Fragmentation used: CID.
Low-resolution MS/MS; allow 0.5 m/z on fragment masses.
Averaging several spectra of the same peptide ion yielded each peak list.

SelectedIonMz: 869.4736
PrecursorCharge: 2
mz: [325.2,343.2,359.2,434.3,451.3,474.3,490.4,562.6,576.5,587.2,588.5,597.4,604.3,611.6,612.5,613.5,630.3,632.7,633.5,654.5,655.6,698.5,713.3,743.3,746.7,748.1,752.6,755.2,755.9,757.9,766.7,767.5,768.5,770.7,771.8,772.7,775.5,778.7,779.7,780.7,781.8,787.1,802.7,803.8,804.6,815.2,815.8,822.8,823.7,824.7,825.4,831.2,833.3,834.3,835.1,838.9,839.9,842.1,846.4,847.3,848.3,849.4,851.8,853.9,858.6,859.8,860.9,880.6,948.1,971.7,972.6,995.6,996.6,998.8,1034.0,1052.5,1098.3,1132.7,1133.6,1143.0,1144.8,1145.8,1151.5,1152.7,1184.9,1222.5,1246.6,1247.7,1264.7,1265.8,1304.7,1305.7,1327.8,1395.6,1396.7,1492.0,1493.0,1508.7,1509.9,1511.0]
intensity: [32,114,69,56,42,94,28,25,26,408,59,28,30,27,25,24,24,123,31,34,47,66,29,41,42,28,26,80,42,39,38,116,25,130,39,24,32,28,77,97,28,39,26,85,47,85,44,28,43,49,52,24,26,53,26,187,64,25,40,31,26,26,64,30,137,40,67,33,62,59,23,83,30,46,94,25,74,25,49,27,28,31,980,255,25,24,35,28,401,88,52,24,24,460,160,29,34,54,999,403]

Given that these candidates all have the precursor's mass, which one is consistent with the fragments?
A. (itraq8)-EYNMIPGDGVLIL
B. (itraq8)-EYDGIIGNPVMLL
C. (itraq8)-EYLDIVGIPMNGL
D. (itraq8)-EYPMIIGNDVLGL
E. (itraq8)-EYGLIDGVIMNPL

(itraq8)-EYGLIDGVIMNPL, labeled E. b and y ions matched: 5 for A, 6 for B, 4 for C, 6 for D and 18 for E.

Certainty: firm
Ion assignments: 325.2: y3-H2O; 343.2: y3; 434.3: b1; 474.3: y4; 587.2: y5; 597.4: b2; 654.5: b3; 743.3: y7; 767.5: b4; 768.5: b4 isotope; 858.6: y8; 859.8: y8 isotope; 880.6: b5; 995.6: b6; 996.6: b6 isotope; 1052.5: b7; 1133.6: b8-H2O; 1151.5: b8; 1246.6: b9-H2O; 1247.7: b9-H2O isotope; 1264.7: b9; 1265.8: b9 isotope; 1304.7: y12; 1305.7: y12 isotope; 1395.6: b10; 1396.7: b10 isotope; 1509.9: b11; 1511.0: b11 isotope